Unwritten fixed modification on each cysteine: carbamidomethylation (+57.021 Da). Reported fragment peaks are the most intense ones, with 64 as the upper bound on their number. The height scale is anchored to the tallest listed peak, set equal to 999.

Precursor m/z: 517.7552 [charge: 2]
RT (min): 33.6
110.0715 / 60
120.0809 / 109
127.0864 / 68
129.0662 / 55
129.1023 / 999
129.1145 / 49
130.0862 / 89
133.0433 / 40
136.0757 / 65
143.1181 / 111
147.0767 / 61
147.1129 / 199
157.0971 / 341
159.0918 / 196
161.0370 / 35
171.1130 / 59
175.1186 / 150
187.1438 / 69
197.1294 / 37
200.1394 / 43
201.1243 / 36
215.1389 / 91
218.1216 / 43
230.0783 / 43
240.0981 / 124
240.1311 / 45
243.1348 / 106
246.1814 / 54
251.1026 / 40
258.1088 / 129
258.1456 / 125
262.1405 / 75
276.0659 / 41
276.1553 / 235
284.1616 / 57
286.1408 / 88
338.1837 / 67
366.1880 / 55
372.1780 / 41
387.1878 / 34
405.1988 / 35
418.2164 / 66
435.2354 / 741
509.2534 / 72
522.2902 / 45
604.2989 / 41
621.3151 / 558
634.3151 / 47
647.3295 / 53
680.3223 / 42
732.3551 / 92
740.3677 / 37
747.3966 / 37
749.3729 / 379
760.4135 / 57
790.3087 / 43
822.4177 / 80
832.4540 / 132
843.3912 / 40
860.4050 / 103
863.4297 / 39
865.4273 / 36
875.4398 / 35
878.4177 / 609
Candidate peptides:
#1 GVEQWPYR, probability 99%
Intensity explained: 59%
Backbone bonds with an ion: 6 of 7
Protein match: T-complex protein 1 subunit gamma (Cct3, P80318)
Location: 431-438
Species: Mus musculus
Observed mass: 1033.496 Da
Peptide ends: one end was not made by the enzyme
Order taken from the database: G1-V2
Fragment ions: {"129.10": "a2", "435.24": "y3", "878.42": "y6", "621.32": "y4", "749.37": "y5", "157.10": "b2", "159.09": "immonium W", "175.12": "y1", "258.11": "internal-EQ", "258.15": "a3", "240.10": "internal-EQ-H2O", "286.14": "b3", "338.18": "y2", "136.08": "immonium Y", "129.11": "immonium R"}

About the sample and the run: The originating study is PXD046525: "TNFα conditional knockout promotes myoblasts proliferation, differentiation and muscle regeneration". Sample organism: Mus musculus. Sample conditions: material: primary myoblasts; genotype: floxed control (Tnf flox); time: 2 days differentiation; extract: cytoplasmic protein fraction. The digestion used trypsin. Recorded with HCD fragmentation (instrument: Orbitrap Exploris 480).